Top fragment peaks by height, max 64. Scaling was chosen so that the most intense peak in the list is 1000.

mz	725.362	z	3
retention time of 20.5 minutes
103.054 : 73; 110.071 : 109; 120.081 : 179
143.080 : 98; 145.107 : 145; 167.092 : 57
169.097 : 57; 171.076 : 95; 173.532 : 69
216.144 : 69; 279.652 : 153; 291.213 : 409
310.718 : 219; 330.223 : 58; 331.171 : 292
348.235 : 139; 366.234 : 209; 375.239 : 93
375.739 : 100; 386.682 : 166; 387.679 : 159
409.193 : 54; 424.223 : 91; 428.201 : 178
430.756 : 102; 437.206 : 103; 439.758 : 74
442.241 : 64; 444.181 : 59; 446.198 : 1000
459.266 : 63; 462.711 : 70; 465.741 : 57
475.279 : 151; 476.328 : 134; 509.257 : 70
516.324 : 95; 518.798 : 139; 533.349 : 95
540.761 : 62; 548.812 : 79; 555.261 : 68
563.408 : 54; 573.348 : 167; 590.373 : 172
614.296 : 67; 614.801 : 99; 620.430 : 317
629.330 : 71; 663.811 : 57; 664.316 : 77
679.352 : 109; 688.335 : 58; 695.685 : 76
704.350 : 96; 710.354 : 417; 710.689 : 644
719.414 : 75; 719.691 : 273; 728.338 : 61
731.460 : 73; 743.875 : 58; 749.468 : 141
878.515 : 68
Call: (itraq4)-ADDK(glut)ETC(cam)FAEEGK(itraq4)K(itraq4) (good)
Modifications: an iTRAQ 4-plex tag on the N-terminus, glutarylation on K4, carbamidomethylation on C7, an iTRAQ 4-plex tag on K13 and an iTRAQ 4-plex tag on K14; Matched intensity: 44%; Bonds covered: 12 of 13; Source protein: Albumin (ALB, P02768); Observed mass: 2173.064 Da; Stretches of unproven order: T6-C7
Peak annotations: 120.081: immonium F; 145.107: whole tag; 216.144: b1; 291.213: y1; 310.718: y3^2; 330.223: internal GK(itraq4); 331.171: b2; 366.234: y4-18^2; 375.239: y4^2; 430.756: y5-18^2; 439.758: y5^2; 446.198: b3; 459.266: internal EGK(itraq4); 475.279: y6^2; 548.812: y7^2; 563.408: y2; 620.430: y3; 679.352: y9^2; 731.460: y4-18; 743.875: y10^2; 749.468: y4; 878.515: y5

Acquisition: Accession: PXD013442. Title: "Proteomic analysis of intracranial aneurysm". The sample originates from Homo sapiens. Sample details: material: brain vessel tissue; groups in itraq mix: control and three intracranial aneurysm subgroups (pooled). Peptides were generated by digestion with trypsin. Peptides were fragmented with HCD and the spectra were recorded on LTQ Orbitrap.